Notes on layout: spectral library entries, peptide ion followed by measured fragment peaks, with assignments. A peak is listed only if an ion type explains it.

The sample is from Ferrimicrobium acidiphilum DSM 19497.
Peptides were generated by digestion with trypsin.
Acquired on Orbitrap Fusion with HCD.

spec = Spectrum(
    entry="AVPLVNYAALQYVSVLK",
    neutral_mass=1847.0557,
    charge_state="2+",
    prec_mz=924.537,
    peakList=[(171.113, 2, "b_2"), (183.149, 8, "PL-CO internal"), (211.144, 13, "PL internal"), (260.198, 4, "y_2"), (268.166, 7, "b_3"), (310.212, 10, "VPL internal"), (381.248, 9, "b_4"), (424.257, 7, "PLVN internal"), (446.298, 11, "y_4"), (452.324, 3, "a_5"), (480.318, 5, "b_5"), (545.368, 4, "y_5"), (587.320, 8, "PLVNY internal"), (658.357, 6, "PLVNYA internal"), (708.433, 7, "y_6"), (740.403, 3, "b_7-NH3"), (757.418, 3, "b_7"), (828.466, 3, "b_8"), (830.972, 7, "y_15-NH3++"), (836.492, 10, "y_7"), (839.484, 100, "y_15++"), (949.572, 14, "y_8"), (1020.608, 21, "y_9"), (1091.644, 36, "y_10"), (1254.713, 20, "y_11"), (1368.751, 51, "y_12"), (1467.814, 25, "y_13"), (1677.948, 9, "y_15")]
)
Assignment confidence: 99%

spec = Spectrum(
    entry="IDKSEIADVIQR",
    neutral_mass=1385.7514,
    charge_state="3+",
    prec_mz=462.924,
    peakList=[(175.118, 14, "y_1"), (187.072, 5, "AD internal"), (208.634, 4, "y_3++"), (217.080, 3, "SE internal"), (229.117, 4, "b_2"), (244.128, 7, "DK internal"), (258.169, 4, "y_4++"), (286.148, 9, "y_2-NH3"), (303.177, 33, "y_2"), (343.690, 4, "b_6++"), (357.216, 4, "b_3"), (399.236, 5, "y_3-NH3"), (416.262, 90, "y_3"), (426.237, 4, "b_4-H2O"), (436.720, 4, "b_8++"), (515.331, 47, "y_4"), (545.293, 8, "a_5"), (555.278, 12, "b_5-H2O"), (573.289, 28, "b_5"), (579.826, 5, "y_10++"), (613.333, 5, "y_5-NH3"), (628.345, 7, "y_11-H2O++"), (628.826, 4, "y_11-NH3++"), (630.358, 100, "y_5"), (637.344, 21, "y_11++"), (668.365, 3, "b_6-H2O"), (683.391, 4, "y_6-H2O"), (686.375, 24, "b_6"), (701.397, 49, "y_6"), (757.419, 4, "b_7"), (814.471, 3, "y_7"), (872.439, 35, "b_8"), (971.504, 7, "b_9"), (1030.556, 16, "y_9")]
)
Assignment confidence: 99%

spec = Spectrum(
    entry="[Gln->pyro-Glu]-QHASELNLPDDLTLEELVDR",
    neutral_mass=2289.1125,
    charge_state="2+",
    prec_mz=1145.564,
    peakList=[(175.119, 4, "y_1"), (249.098, 8, "b_2"), (290.146, 2, "y_2"), (320.135, 8, "b_3"), (389.162, 3, "b_4-H2O"), (389.219, 3, "y_3"), (407.167, 8, "b_4"), (502.303, 5, "y_4"), (518.199, 13, "b_5-H2O"), (536.211, 27, "b_5"), (621.300, 3, "a_6"), (631.344, 4, "y_5"), (649.296, 16, "b_6"), (735.344, 4, "a_7"), (763.339, 39, "b_7"), (858.408, 3, "b_8-H2O"), (873.471, 4, "y_7"), (876.424, 34, "b_8"), (974.512, 6, "y_8"), (1087.599, 8, "y_9"), (1137.056, 9, "parent-NH3++"), (1137.558, 15, "parent-NH3++ isotope"), (1202.631, 7, "y_10"), (1396.704, 4, "y_12-H2O"), (1414.707, 100, "y_12"), (1527.793, 15, "y_13"), (1624.792, 3, "y_14-NH3"), (1641.826, 20, "y_14"), (1754.922, 8, "y_15"), (1971.007, 4, "y_17")]
)
Assignment confidence: 99%

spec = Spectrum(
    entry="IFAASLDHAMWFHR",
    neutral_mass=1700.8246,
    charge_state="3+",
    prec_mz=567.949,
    peakList=[(175.119, 7, "y_1"), (191.117, 2, "FA-CO internal"), (219.113, 3, "FA internal"), (230.114, 3, "AAS internal"), (233.165, 40, "a_2"), (261.160, 17, "b_2"), (312.178, 4, "y_2"), (316.149, 1, "SLD internal"), (332.197, 4, "b_3"), (459.247, 5, "y_3"), (492.736, 10, "y_7++"), (550.249, 5, "y_8++"), (606.792, 4, "y_9++"), (607.292, 4, "y_9++ isotope"), (641.306, 2, "y_10-H2O++"), (645.327, 10, "y_4"), (650.308, 18, "y_10++"), (676.823, 3, "y_11-H2O++"), (677.321, 4, "y_11-H2O++ isotope"), (685.826, 25, "y_11++"), (712.339, 7, "y_12-H2O++"), (721.344, 100, "y_12++"), (776.367, 13, "y_5"), (785.876, 3, "y_13-H2O++"), (794.880, 47, "y_13++"), (795.381, 54, "y_13++ isotope"), (847.404, 15, "y_6"), (984.461, 12, "y_7"), (1099.489, 10, "y_8"), (1212.571, 2, "y_9"), (1299.603, 2, "y_10")]
)
Assignment confidence: 99%